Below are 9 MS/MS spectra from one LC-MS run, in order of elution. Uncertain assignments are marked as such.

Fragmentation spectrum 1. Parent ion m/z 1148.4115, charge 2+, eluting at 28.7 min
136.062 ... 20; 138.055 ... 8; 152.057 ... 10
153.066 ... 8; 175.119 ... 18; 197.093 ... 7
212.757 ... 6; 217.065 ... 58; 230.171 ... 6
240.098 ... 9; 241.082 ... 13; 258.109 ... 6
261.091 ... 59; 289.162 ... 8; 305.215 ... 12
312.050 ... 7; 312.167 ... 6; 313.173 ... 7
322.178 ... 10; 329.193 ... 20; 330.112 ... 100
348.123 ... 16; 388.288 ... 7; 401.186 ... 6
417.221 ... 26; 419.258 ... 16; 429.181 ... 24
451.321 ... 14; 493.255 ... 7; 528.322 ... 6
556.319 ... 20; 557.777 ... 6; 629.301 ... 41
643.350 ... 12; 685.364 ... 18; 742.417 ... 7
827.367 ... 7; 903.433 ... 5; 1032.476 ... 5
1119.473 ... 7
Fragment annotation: 175.119: y1 +R; 289.162: y2 +N; 417.221: y3 +Q; 629.301: y5 +PD; 261.091: b2 +(ac)-AM(ox); 348.123: b3 +S; 827.367: y7-H3PO4; 1119.473: y9-H3PO4; 197.093: b2-CH4SO; 330.112: b3-H2O; 429.181: b4-H2O
Putative peptide: (ac)-AM(ox)SVSAEDDDYES(ph)EPDQNR
Posterior probability: 90%
Modifications: acetylation on the N-terminus, oxidation on M2 and phosphorylation on S13
Monoisotopic mass: 2294.8158 Da
Taxon: Mus musculus
Stretches of unproven order: A1-M2, V4-E14, P15-D16

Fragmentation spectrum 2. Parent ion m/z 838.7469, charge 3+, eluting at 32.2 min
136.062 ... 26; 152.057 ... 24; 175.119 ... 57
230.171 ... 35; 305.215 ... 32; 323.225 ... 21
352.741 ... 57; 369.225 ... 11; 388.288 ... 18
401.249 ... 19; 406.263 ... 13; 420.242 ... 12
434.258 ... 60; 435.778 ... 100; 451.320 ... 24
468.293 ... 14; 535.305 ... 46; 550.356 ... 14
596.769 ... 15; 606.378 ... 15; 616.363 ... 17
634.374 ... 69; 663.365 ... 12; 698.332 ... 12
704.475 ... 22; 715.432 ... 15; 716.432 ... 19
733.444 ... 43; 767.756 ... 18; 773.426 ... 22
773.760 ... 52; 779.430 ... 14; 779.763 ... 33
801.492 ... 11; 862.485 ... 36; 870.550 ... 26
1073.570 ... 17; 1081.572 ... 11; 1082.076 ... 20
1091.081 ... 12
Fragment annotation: 175.119: y1 +R; 704.475: y3 +PK(tmtpro); 352.741: y3++; 434.258: b1 +(tmtpro)-E; 535.305: b2 +T; 634.374: b3 +V; 733.444: b4 +V; 862.485: b5 +E; 870.550: y5-H3PO4; 435.778: y5-H3PO4++; 616.363: b3-H2O; 715.432: b4-H2O; 406.263: a1; 606.378: a3; 305.215: intact tag
Putative peptide: (tmtpro)-ETVVESQSSQS(ph)PS(ph)PK(tmtpro)R
Posterior probability: 75%
Other contenders: (tmtpro)-ETVVESQSS(ph)QSPS(ph)PK(tmtpro)R - 10%; (tmtpro)-ETVVESQS(ph)SQSPS(ph)PK(tmtpro)R - 10%
Too few site-determining ions to place the modification firmly.
Taxon: Mus musculus

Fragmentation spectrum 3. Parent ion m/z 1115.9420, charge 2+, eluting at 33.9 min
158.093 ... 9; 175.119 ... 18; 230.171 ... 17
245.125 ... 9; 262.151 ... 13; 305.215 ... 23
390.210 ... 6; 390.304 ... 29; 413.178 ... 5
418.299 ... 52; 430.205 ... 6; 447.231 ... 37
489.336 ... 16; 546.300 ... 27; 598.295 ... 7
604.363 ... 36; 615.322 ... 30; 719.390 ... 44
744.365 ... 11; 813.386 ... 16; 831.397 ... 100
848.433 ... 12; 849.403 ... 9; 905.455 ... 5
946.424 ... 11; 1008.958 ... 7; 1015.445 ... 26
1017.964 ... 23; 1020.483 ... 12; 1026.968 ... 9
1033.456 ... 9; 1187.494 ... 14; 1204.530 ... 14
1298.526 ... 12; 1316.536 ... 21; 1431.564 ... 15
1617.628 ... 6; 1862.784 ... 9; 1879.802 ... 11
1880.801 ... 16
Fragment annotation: 175.119: y1 +R; 262.151: y2 +S; 390.210: y3 +Q; 447.231: y4 +G; 546.300: y5 +V; 418.299: b1 +(tmtpro)-L; 489.336: b2 +A; 604.363: b3 +D; 719.390: b4 +D; 848.433: b5 +E; 905.455: b6 +G; 1020.483: b7 +D; 158.093: y1-NH3; 245.125: y2-NH3; 430.205: y4-NH3; 615.322: y6-H3PO4; 744.365: y7-H3PO4; 831.397: y8-H3PO4; 946.424: y9-H3PO4; 1204.530: b9-H3PO4; 390.304: a1; 305.215: intact tag
Putative peptide: (tmtpro)-LADDEGDS(ph)DSES(ph)VGQSR
Posterior probability: 98%
Modifications: a TMTpro tag on the N-terminus, phosphorylation on S8 and phosphorylation on S12
Monoisotopic mass: 2229.8637 Da
Taxon: Mus musculus
Stretches of unproven order: S8-S12

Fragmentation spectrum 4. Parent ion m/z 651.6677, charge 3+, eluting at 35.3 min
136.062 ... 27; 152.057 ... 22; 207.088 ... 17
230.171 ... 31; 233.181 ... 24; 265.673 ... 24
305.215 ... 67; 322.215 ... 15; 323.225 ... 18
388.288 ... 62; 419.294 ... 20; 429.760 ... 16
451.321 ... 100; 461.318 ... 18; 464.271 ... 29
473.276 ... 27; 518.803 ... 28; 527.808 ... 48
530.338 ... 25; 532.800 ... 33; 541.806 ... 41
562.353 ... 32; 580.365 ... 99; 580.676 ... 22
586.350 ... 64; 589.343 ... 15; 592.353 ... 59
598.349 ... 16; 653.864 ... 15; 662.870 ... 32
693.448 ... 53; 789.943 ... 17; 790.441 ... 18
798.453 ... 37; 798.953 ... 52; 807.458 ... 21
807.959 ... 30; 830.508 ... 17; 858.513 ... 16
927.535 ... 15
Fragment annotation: 451.321: y1 +K(tmtpro); 580.365: y2 +E; 693.448: y3 +L; 830.508: y4 +H; 461.318: b1 +(tmtpro)-R; 562.353: y2-H2O; 530.338: b2-H3PO4; 265.673: b2-H3PO4++; 322.215: b3-H3PO4++; 858.513: b5-H3PO4; 429.760: b5-H3PO4++; 305.215: intact tag
Putative peptide: (tmtpro)-RS(ph)LTNS(ph)HLEK(tmtpro)
Posterior probability: 98%
Modifications: a TMTpro tag on the N-terminus, phosphorylation on S2, phosphorylation on S6 and a TMTpro tag on K10
Monoisotopic mass: 1951.9779 Da
Taxon: Mus musculus
Stretches of unproven order: S2-S6

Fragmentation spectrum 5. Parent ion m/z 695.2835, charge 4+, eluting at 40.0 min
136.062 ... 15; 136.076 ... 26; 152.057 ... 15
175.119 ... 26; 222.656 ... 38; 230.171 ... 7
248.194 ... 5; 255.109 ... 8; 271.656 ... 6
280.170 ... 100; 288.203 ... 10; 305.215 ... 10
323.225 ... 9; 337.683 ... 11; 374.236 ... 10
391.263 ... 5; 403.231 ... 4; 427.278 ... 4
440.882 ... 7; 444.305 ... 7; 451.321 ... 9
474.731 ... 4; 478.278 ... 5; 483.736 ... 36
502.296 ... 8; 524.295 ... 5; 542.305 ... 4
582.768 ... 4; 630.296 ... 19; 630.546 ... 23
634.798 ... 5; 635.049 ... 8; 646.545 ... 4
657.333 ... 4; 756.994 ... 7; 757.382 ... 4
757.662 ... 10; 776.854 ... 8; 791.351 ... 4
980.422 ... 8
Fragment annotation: 175.119: y1 +R; 288.203: y2 +L; 444.305: y3 +R; 222.656: y3++; 280.170: y4++ +D; 337.683: y5++ +D; 483.736: y7++ +YE; 427.278: y3-NH3; 542.305: y4-NH3; 271.656: y4-NH3++; 657.333: y5-NH3; 474.731: y7-H2O++; 502.296: b2-H3PO4; 136.076: immonium Y; 305.215: intact tag
Putative peptide: (tmtpro)-S(ph)QES(ph)GYYDRM(ox)DYEDDRLR
Posterior probability: 35%
Other contenders: (tmtpro)-S(ph)QESGY(ph)YDRM(ox)DYEDDRLR - 25%; (tmtpro)-S(ph)QESGYY(ph)DRM(ox)DYEDDRLR - 20%
Too few site-determining ions to place the modification firmly.

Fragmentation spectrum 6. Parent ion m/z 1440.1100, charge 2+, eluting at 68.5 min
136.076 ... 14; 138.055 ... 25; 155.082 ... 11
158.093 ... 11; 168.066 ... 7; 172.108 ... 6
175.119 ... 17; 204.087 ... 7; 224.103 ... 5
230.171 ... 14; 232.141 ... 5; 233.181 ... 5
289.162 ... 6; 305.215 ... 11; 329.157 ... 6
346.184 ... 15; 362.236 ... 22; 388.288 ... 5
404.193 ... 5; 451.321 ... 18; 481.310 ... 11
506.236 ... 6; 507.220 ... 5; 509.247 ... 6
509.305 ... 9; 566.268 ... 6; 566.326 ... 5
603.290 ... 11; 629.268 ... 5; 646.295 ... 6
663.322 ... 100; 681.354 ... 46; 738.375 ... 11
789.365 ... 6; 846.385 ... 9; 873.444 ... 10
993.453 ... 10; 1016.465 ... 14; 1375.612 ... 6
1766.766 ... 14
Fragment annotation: 175.119: y1 +R; 232.141: y2 +G; 289.162: y3 +G; 346.184: y4 +G; 509.247: y5 +Y; 566.268: y6 +G; 663.322: y7 +P; 362.236: b1 +(tmtpro)-G; 509.305: b2 +F; 566.326: b3 +G; 681.354: b4 +D; 738.375: b5 +G; 158.093: y1-NH3; 329.157: y4-NH3; 646.295: y7-NH3; 789.365: y9-H3PO4; 846.385: y10-H3PO4; 993.453: y11-H3PO4; 1375.612: y16-H3PO4; 1766.766: y21-H3PO4; 481.310: a2; 155.082: int GP; 136.076: immonium Y; 305.215: intact tag
Putative peptide: (tmtpro)-GFGDGYNGYGGGPGGGNFGGS(ph)PGYGGGR
Posterior probability: 99%
Modifications: a TMTpro tag on the N-terminus and phosphorylation on S21
Monoisotopic mass: 2878.2057 Da
Taxon: Mus musculus
Stretches of unproven order: Y6-S21

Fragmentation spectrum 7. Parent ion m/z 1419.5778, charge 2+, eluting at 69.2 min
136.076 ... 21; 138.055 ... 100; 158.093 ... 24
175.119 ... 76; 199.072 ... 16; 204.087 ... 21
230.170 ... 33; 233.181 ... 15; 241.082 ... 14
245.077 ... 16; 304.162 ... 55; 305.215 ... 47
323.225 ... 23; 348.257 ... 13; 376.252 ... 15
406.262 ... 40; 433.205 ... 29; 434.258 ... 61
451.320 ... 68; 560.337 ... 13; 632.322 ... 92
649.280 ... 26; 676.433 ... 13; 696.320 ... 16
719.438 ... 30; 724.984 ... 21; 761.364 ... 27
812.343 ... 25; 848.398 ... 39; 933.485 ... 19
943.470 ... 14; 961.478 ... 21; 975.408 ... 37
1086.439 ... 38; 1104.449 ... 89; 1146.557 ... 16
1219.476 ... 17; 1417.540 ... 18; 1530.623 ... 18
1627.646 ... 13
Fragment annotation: 175.119: y1 +R; 304.162: y2 +E; 433.205: y3 +E; 649.280: y5 +SE; 812.343: y6 +Y; 975.408: y7 +Y; 1104.449: y8 +E; 1219.476: y9 +D; 434.258: b1 +(tmtpro)-E; 696.320: b3 +M(ox)D; 158.093: y1-NH3; 1086.439: y8-H2O; 1417.540: y11-H3PO4; 1530.623: y12-H3PO4; 632.322: b3-CH4SO; 761.364: b4-CH4SO; 848.398: b5-CH4SO; 961.478: b6-CH4SO; 1146.557: b8-CH4SO; 406.262: a1; 245.077: int DE; 136.076: immonium Y; 305.215: intact tag
Putative peptide: (tmtpro)-EM(ox)DESLANLS(ph)EDEYYSEEER
Posterior probability: 55%
Other contenders: (tmtpro)-EM(ox)DES(ph)LANLSEDEYYSEEER - 40%
Too few site-determining ions to place the modification firmly.
Taxon: Mus musculus

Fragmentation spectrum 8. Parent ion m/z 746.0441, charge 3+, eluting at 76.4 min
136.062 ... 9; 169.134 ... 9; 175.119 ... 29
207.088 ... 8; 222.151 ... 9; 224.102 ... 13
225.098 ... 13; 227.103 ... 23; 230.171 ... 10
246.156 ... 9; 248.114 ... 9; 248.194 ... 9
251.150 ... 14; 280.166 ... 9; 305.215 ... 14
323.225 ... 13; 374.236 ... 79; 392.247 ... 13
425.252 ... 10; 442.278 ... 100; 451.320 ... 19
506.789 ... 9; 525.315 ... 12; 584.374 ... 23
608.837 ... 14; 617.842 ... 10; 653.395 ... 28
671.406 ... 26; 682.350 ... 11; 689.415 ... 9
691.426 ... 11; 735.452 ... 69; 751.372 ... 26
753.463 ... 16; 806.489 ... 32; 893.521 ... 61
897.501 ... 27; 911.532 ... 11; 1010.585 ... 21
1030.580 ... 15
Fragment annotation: 175.119: y1 +R; 246.156: y2 +A; 442.278: y4 +PV; 682.350: b3 +(tmtpro)-S(ph)PI; 425.252: y4-NH3; 525.315: y5-H3PO4; 735.452: y7-H3PO4; 806.489: y8-H3PO4; 893.521: y9-H3PO4; 1030.580: y10-H3PO4; 584.374: b3-H3PO4; 671.406: b4-H3PO4; 751.372: b4-H2O; 897.501: b6-H3PO4; 1010.585: b7-H3PO4; 617.842: b9-H3PO4++; 207.088: int HS-H2O; 225.098: int HS; 227.103: int PE; 251.150: int LH; 305.215: intact tag
Putative peptide: (tmtpro)-S(ph)PISPELHSAPLT(ph)PVAR
Posterior probability: 99%
Modifications: a TMTpro tag on the N-terminus, phosphorylation on S1 and phosphorylation on T13
Monoisotopic mass: 2235.1026 Da
Taxon: Mus musculus
Stretches of unproven order: S1-I3, S4-T13, P14-V15

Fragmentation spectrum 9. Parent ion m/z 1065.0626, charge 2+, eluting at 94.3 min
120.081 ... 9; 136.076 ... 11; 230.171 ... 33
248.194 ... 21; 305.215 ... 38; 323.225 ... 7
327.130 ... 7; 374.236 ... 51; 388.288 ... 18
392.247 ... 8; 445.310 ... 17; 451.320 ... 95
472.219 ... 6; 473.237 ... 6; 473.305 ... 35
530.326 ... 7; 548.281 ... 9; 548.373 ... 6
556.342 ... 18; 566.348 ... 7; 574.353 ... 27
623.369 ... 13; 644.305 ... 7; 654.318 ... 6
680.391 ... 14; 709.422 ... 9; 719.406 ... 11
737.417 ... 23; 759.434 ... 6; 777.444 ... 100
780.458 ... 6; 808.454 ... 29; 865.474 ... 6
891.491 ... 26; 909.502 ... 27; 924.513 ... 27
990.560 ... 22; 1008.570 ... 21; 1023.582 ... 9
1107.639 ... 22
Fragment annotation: 451.320: y1 +K(tmtpro); 566.348: y2 +D; 623.369: y3 +G; 680.391: y4 +G; 777.444: y5 +P; 924.513: y6 +F; 1023.582: y7 +V; 759.434: y5-H2O; 473.305: b2-H3PO4; 574.353: b3-H3PO4; 654.318: b3-H2O; 737.417: b4-H3PO4; 808.454: b5-H3PO4; 909.502: b6-H3PO4; 1008.570: b7-H3PO4; 1107.639: b8-H3PO4; 327.130: int PGGD; 120.081: immonium F; 136.076: immonium Y; 305.215: intact tag
Putative peptide: (tmtpro)-S(ph)VTYATVVFPGGDK(tmtpro)
Posterior probability: 98%
Modifications: a TMTpro tag on the N-terminus, phosphorylation on S1 and a TMTpro tag on K14
Monoisotopic mass: 2128.1103 Da
Taxon: Mus musculus
Stretches of unproven order: S1-V7

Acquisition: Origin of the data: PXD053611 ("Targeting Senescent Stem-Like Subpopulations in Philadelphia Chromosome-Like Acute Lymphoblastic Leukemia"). This sample is of Mus musculus origin. The sample: run type: fraction series; material: leukemia cells from xenograft; health: CRLF2-rearranged Ph-like B-cell acute lymphoblastic leukemia; treatment: ruxolitinib in vivo; extract: TiO2 phosphopeptide enrichment; mixed channels: ruxolitinib 0, 3, 7, 28, 56 days in two xenograft models; fraction: 4. Proteolysis was carried out with trypsin. Instrument and fragmentation method: Q Exactive HF, HCD.